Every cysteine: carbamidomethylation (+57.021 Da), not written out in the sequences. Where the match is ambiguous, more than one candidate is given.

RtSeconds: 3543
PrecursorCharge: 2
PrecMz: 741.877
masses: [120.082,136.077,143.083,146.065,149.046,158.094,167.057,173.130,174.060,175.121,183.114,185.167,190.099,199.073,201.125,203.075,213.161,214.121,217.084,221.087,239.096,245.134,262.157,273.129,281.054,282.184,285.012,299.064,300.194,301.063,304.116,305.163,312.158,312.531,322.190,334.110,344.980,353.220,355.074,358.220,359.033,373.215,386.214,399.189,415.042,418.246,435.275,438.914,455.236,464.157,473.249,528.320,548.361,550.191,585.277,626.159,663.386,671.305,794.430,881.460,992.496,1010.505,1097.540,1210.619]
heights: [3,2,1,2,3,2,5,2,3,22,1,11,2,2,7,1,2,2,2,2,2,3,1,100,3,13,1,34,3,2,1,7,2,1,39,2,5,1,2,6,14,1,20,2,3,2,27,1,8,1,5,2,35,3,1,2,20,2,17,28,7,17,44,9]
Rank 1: [+42.0106]-MVISESMDILFR
Reliability: 99%
Formula: C65H107N15O20S2
Monoisotopic mass: 1481.7258 Da
Species: Homo sapiens
Labelled peaks:
ion	m/z
b2	273.129
y9	1097.540
y2	322.190
y4	548.361
y7	881.460
y3	435.275
y1	175.121
b3	386.214
y5	663.386
y8	1010.505
y6	794.430
internal VIS-H2O	282.184
internal VI-CO	185.167
y10	1210.619
b4-H2O	455.236
y2-NH3	305.163
internal IS	201.125
y8-H2O	992.496
a3	358.220
b4	473.249
internal VIS	300.194
imm(F)	120.082
b1	174.060
a2	245.134
internal VI	213.161
y1-NH3	158.094
a1	146.065
y3-NH3	418.246
internal SE-H2O	199.073
internal SE	217.084
internal IS-CO	173.130
internal SMD	334.110
internal IS-H2O	183.114
internal SES	304.116

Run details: Biological source: Homo sapiens. The digesting enzyme was trypsin. Fragmentation by HCD.